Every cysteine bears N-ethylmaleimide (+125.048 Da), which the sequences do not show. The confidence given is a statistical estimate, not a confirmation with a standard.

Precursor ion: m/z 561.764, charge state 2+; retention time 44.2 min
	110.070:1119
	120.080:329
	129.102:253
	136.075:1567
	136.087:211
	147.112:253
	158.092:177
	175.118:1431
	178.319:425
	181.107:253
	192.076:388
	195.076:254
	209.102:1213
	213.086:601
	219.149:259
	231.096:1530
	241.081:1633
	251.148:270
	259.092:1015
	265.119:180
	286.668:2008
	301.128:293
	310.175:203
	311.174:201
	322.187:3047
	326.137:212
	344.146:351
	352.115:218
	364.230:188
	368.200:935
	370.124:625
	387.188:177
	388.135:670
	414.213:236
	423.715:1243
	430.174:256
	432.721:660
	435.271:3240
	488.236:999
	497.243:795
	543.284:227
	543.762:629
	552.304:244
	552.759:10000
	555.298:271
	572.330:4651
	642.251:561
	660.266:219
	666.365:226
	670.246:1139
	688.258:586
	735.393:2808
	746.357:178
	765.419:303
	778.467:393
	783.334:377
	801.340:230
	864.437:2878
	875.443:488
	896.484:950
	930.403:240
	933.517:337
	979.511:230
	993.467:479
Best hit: EEEYHIFR 99%
Modifications: none; Formula: C51H71N13O16; Theoretical neutral mass: 1121.5142 Da; Matched intensity: 81%; Bonds covered: 7 of 7; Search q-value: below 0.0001; Measured neutral mass: 1121.513 Da; Specificity: one end was not made by the enzyme; Order taken from the database: none
Peak assignments:
110.070 → imm H
120.080 → imm F
136.075 → imm Y
158.092 → y_1-NH3
175.118 → y_1
231.096 → a_2
241.081 → b_2-H2O
251.148 → int HI
259.092 → b_2
286.668 → y_4^2+
301.128 → int YH
322.187 → y_2
368.200 → y_5^2+
370.124 → b_3-H2O
388.135 → b_3
414.213 → int YHI
423.715 → y_6-H2O^2+
430.174 → int EYH
432.721 → y_6^2+
435.271 → y_3
488.236 → y_7-H2O^2+
497.243 → y_7^2+
552.759 → prec-H2O^2+
555.298 → y_4-NH3
572.330 → y_4
660.266 → a_5
670.246 → b_5-H2O
688.258 → b_5
735.393 → y_5
783.334 → b_6-H2O
801.340 → b_6
864.437 → y_6
930.403 → b_7-H2O

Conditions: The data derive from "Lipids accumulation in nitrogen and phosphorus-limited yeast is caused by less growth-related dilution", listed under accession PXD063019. Species listed for the study: Yarrowia lipolytica and Rhodotorula toruloides. Recorded for this sample: strain: IFO0880; material: cells; method: label-free data-dependent acquisition, Orbitrap Fusion Lumos. Cleavage enzyme: trypsin. The technique used to fragment the peptides was HCD.